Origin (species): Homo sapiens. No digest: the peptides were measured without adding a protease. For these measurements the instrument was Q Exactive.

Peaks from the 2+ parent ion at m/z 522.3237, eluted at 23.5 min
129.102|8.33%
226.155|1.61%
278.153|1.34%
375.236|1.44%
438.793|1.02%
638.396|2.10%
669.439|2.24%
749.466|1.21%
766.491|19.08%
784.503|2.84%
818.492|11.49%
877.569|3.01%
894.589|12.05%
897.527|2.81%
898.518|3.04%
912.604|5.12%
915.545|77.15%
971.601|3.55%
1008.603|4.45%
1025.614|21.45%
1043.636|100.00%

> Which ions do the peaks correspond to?
278.153  y_2
818.492  y_7
915.545  y_8
226.155  b_2
766.491  b_7
894.589  b_8
897.527  y_8-H2O
898.518  y_8-NH3
749.466  b_7-NH3
375.236  b_7-NH3²⁺
877.569  b_8-NH3
438.793  b_8-H2O²⁺
1043.636  precursor
638.396  int PGTRLL

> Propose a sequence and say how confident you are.
KPGTRLLKM
Probability correct: 0.99

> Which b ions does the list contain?
b2, b7 and b8.

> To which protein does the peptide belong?
Condensin complex subunit 2 (NCAPH, Q15003), residues 525 to 533.